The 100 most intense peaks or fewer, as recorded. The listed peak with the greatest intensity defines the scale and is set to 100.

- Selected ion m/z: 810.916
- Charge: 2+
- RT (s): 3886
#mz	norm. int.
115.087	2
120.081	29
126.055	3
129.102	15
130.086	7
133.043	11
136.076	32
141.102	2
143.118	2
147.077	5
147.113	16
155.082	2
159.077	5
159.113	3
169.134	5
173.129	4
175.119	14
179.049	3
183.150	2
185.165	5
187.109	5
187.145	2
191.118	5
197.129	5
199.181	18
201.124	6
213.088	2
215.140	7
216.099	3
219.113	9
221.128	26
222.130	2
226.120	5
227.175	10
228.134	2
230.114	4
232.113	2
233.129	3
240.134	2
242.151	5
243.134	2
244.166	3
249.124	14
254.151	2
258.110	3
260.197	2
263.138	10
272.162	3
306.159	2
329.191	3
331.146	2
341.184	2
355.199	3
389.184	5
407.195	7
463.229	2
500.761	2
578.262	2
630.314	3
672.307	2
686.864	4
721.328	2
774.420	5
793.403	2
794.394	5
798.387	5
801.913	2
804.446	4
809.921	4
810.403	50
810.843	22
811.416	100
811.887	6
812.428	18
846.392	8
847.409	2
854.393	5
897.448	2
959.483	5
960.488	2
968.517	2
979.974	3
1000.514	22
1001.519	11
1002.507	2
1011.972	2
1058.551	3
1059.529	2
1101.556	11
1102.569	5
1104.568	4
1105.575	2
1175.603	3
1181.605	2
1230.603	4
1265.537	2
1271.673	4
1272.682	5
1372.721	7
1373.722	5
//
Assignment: TFTGLTPEHVDYLK - 0.99
Molecular formula: C75H113N17O23 | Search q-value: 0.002 | Peptide ends: one end was not made by the enzyme
Peak annotations:
| m/z | ion |
|---|---|
| 136.076 | imm Y |
| 120.081 | imm F |
| 221.128 | a2+ |
| 1000.514 | y8+ |
| 147.113 | y1+ |
| 129.102 | y1-H2O+ |
| 249.124 | b2+ |
| 1101.556 | y9+ |
| 1001.519 | y8+ isotope |
| 1372.721 | y12+ |
| 130.086 | y1-NH3+ |
| 407.195 | b4+ |
| 389.184 | b4-H2O+ |
| 774.420 | y6+ |
| 1373.722 | y12+ isotope |
| 1102.569 | y9+ isotope |
| 1272.682 | y11+ isotope |
| 686.864 | y12++ |
| 1271.673 | y11+ |
| 272.162 | internal TGL |
| 847.409 | b8+ |
| 578.262 | internal PEHVD |
| 222.130 | a2+ isotope |
| 254.151 | internal TGL-H2O |
| 260.197 | y2+ |
| 801.913 | prec-H2O++ |
| 500.761 | y8++ |
| 463.229 | internal PEHV |

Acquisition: Species of origin: Giardia lamblia ATCC 50803. Conditions of this sample: material: trophozoite cells; medium: TYI-S-33; strain: WB-C6; genotype: parental, metronidazole sensitive. The digest was prepared with trypsin. Instrument: Q Exactive Plus, HCD.